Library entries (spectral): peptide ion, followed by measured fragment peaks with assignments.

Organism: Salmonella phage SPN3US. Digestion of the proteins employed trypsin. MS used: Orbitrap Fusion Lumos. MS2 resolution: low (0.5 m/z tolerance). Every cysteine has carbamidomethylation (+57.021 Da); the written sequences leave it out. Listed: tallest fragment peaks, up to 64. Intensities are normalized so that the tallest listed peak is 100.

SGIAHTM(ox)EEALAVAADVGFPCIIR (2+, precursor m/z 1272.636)
- (961.48 100) y8
- (658.25 76) y5
- (466.15 64) b5
- (1218.60 63) y11
- (567.40 54) b6
- (438.15 48)
- (414.20 43)
- (329.32 42) b4
- (258.15 35) b3
- (862.47 35) y7
- (487.05 34)
- (175.20 34) y1
- (448.21 33) b5-18
- (1076.61 33) y9
- (315.15 32)
- (389.31 32)
- (343.28 29)
- (325.24 29)
- (159.16 27)
- (199.21 27)
- (549.29 27) b6-18
- (605.33 27)
- (482.17 27)
- (527.32 27)
- (1240.57 27)
- (310.22 27)
- (1147.59 26) y10
- (226.32 26)
- (446.28 26)
- (110.08 25) imm. H
- (418.51 25)
- (371.18 25)
- (496.44 25)
- (633.20 25)
- (428.27 24)
- (1156.28 24)
- (237.27 24)
- (513.20 24)
- (187.13 23)
- (908.40 23)
- (390.34 23)
- (1043.53 23) b10
- (805.54 22) y6
- (485.15 22)
- (413.16 22)
- (843.33 22) b8
- (719.37 21)
- (480.30 21)
- (1108.46 21) y20^2
- (185.16 21)
- (211.25 21)
- (634.26 21)
- (660.37 20)
- (455.21 20)
- (721.72 20)
- (587.77 20)
- (228.09 20)
- (349.78 19)
- (539.33 19) a6
- (748.33 19)
- (515.23 19)
- (166.19 19)
- (572.31 19)
- (361.15 19)
Assignment confidence: very high, 99%